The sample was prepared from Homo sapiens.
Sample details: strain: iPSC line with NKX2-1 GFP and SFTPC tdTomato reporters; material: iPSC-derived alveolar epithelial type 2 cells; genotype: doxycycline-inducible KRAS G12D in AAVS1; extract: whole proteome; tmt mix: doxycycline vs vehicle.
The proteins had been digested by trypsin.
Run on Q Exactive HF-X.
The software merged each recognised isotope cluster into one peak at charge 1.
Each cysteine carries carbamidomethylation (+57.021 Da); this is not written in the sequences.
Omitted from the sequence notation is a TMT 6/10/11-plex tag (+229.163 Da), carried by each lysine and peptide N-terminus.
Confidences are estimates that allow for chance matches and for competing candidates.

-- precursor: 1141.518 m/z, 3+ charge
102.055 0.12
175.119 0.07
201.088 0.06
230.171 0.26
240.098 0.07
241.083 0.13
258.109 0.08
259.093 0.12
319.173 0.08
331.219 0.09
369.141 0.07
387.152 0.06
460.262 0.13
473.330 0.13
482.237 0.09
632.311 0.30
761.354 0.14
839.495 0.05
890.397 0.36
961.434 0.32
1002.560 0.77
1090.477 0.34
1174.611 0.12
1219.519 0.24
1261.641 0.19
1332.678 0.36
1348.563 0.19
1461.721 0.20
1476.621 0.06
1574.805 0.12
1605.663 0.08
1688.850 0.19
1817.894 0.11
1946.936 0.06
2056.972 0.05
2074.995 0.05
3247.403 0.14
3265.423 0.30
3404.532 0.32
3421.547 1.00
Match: TEGDEEAEEEQEENLEASGDYKYSGR
Assignment confidence: 99%
Calculated mass: 3421.5323 Da
Explained intensity: 75%
Backbone bonds with an ion: 22 of 25
Species: Homo sapiens
Residues whose order the peaks leave open: G3-D4, G19-D20, S24-G25
Annotated peaks: 102.055: imm E | 175.119: y1 | 201.088: internal EA | 230.171: cleaved tag | 240.098: internal EQ-H2O | 241.083: internal EE-H2O | 258.109: internal EQ | 259.093: internal EE | 319.173: y3 | 331.219: b1 | 369.141: internal EEQ-H2O | 387.152: internal EEQ | 460.262: b2 | 482.237: y4 | 632.311: b4 | 761.354: b5 | 839.495: y5 | 890.397: b6 | 961.434: b7 | 1002.560: y6 | 1090.477: b8 | 1174.611: y8 | 1219.519: b9 | 1261.641: y9 | 1332.678: y10 | 1348.563: b10 | 1461.721: y11 | 1476.621: b11 | 1574.805: y12 | 1605.663: b12 | 1688.850: y13 | 1817.894: y14 | 1946.936: y15 | 2056.972: y16-H2O | 2074.995: y16